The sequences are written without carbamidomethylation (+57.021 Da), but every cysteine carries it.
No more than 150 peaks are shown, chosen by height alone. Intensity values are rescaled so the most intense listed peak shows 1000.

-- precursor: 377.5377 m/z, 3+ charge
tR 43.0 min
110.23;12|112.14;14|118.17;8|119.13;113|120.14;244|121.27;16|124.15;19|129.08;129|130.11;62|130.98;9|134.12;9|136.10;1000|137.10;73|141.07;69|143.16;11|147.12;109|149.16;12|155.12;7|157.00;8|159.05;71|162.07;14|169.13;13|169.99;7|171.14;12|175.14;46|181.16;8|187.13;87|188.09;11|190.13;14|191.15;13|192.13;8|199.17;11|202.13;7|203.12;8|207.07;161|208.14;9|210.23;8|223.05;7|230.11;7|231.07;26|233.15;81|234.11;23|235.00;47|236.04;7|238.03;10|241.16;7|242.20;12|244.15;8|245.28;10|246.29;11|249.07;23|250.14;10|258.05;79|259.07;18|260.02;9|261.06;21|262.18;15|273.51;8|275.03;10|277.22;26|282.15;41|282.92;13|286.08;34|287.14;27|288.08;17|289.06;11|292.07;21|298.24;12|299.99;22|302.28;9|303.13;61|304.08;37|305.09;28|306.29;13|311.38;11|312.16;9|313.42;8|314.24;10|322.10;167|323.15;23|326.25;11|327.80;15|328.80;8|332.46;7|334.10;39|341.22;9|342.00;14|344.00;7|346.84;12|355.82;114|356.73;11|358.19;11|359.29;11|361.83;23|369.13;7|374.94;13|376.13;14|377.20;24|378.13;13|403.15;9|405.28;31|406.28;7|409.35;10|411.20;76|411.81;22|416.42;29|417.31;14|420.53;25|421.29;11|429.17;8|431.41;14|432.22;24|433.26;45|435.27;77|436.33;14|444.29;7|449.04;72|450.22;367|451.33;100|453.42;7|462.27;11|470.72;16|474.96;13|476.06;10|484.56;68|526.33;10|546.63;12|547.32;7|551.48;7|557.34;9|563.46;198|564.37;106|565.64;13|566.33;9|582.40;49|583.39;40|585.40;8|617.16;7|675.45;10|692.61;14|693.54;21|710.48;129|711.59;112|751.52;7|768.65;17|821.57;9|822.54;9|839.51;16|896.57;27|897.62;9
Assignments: 147.12 [y1 +K], 303.13 [y2 +R], 450.22 [y3 +F], 563.46 [y4 +I], 282.15 [y4 2+], 710.48 [y5 +F], 355.82 [y5 2+], 896.57 [y7 +GE], 449.04 [y7 2+], 235.00 [b2 +YA], 292.07 [b3 +G], 129.08 [y1-H2O], 433.26 [y3-NH3], 207.07 [a2], 120.14 [Imm-F], 136.10 [Imm-Y], 451.33 [y3 iso1], 897.62 [y7 iso1]
Leading candidate: YAGEFIFRK
Match probability: 99%
Calculated monoisotopic mass: 1129.5920 Da
Cleavages seen: 7 of 8
Protein: Large ribosomal subunit protein uL6 (rplF, A9W4S5)
Order not shown by the fragments: Y1-A2

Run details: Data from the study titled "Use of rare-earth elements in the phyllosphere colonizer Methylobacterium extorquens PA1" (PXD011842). Species sampled: Methylorubrum extorquens PA1. Sample conditions: strain: PA1; material: bacterial cells. Enzyme: trypsin. Tandem mass spectra were obtained on Orbitrap Fusion by means of HCD fragmentation. Fragment masses are of low resolution, good to about 0.5 m/z.